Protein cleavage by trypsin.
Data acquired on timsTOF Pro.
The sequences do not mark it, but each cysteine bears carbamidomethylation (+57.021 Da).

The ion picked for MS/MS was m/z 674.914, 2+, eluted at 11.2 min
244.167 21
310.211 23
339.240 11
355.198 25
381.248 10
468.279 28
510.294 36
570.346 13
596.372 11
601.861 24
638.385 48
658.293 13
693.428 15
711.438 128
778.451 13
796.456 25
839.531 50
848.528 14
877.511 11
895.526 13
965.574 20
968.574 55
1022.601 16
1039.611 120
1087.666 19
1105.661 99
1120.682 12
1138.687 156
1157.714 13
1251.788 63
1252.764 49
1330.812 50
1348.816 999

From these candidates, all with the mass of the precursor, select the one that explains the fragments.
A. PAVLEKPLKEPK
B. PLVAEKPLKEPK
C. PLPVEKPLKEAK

B. Matches among the b and y ions: 11 for A, 14 for B and 3 for C.

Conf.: 0.99
Marked peaks:
244.167	y2+
310.211	b3+
339.240	KPL internal
355.198	y3-H2O+
381.248	b4+
468.279	EKPL internal
510.294	b5+
596.372	y5-H2O+
601.861	b11++
638.385	b6+
693.428	y6-H2O+
711.438	y6+
839.531	y7+
848.528	b8+
968.574	y8+
1022.601	y9-NH3+
1039.611	y9+
1087.666	b10-H2O+
1105.661	b10+
1120.682	y10-H2O+
1138.687	y10+
1251.788	y11+
1348.816	precursor+